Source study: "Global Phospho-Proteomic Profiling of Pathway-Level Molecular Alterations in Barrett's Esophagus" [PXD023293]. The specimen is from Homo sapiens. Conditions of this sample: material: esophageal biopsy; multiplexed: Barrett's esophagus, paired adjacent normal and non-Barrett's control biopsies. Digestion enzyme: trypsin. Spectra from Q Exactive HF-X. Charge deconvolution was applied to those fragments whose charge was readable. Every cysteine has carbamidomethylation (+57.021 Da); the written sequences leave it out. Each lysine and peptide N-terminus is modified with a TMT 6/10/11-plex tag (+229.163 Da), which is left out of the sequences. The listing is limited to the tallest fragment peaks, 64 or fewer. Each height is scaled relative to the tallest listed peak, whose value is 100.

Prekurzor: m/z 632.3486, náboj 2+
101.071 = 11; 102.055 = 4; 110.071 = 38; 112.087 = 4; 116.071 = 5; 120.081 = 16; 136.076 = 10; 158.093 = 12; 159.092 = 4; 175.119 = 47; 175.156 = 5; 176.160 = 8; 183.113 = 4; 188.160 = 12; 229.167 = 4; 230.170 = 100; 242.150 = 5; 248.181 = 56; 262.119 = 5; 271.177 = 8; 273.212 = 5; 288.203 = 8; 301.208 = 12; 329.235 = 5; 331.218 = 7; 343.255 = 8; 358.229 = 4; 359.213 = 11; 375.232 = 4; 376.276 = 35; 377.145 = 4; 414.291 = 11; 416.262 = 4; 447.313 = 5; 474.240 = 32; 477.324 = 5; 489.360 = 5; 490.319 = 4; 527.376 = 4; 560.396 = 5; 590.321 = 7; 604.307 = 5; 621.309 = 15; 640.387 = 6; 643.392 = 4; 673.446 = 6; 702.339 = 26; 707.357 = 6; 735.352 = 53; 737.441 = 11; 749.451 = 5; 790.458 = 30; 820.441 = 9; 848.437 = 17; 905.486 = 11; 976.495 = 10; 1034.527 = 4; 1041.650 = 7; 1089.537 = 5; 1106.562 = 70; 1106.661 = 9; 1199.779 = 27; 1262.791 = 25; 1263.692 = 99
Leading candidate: EDFNIQLR, confident
Modifications: only the fixed ones; Theoretical neutral mass: 1262.6822 Da; Bond coverage: 7 of 7; Observed mass: 1262.683 Da; Termini: one end was not made by the enzyme; Residues the ladder does not order: none
Fragment matches:
- y1, 175.119
- y2, 288.203
- y3, 416.262
- y5, 643.392
- y6, 790.458
- y7, 905.486
- b1, 359.213
- b2, 474.240
- b3, 621.309
- b4, 735.352
- b5, 848.437
- b6, 976.495
- y1-17, 158.093
- y2-17, 271.177
- a1, 331.218
- a4, 707.357
- a5, 820.441
- precursor, 1263.692
- int DFN, 377.145
- Imm-Q, 101.071
- Imm-E, 102.055
- Imm-R-17, 112.087
- Imm-F, 120.081
- whole tag, 230.170